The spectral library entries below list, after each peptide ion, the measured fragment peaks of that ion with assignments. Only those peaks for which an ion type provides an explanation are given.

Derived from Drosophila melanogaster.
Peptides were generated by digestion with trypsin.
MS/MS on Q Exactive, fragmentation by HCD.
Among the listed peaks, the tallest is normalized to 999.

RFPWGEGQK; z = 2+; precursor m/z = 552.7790
101.07 139 immonium Q
102.06 156 immonium E
112.09 83 immonium R-17
120.08 999 immonium F
129.10 555 y1-18
130.09 267 y1-17
147.11 348 y1
257.16 41 y2-18
258.14 111 y2-17
276.18 83 a2
287.15 45 b2-17
304.18 120 b2
315.17 71 y3-17
332.19 121 y3
518.26 63 y5
544.27 135 parent-17^2
559.31 77 a4
587.31 118 b4
644.33 150 b5
745.37 118 a6
773.37 204 b6
801.38 55 y7
802.39 81 a7
830.39 180 b7
930.46 130 a8
958.45 109 b8
959.44 115 b8 isotope
Chance of being right: 90%

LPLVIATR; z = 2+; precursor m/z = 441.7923
112.09 69 immonium R-17
158.09 147 y1-17
175.12 796 y1
183.15 999 a2
211.14 871 b2
259.14 62 y2-17
310.21 233 int(PLV)
324.23 76 b3
329.19 250 y3-18
330.17 79 y3-17
347.20 192 y3
385.25 291 y7^2
460.29 606 y4
559.36 852 y5
672.44 717 y6
769.49 261 y7
Chance of being right: 99%

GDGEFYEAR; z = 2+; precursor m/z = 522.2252
102.06 286 immonium E
112.09 67 immonium R-17
120.08 441 immonium F
136.08 382 immonium Y
145.06 150 a2
158.09 135 y1-17
159.08 165 int(GE-28)
169.06 140 int(GE-18)
173.06 358 b2
175.12 454 y1
187.07 288 int(GE)
212.07 53 b3-18
229.13 65 y2-17
230.08 194 b3
246.16 579 y2
283.14 126 int(FY-28)
284.09 114 int(DGE-18)
293.11 53 int(YE)
302.10 53 int(DGE)
311.14 65 int(FY)
331.12 60 a4
341.11 137 b4-18
357.19 44 y3-18
359.12 55 b4
375.20 319 y3
538.26 658 y4
685.33 999 y5
814.37 98 y6
871.39 241 y7
Chance of being right: 99%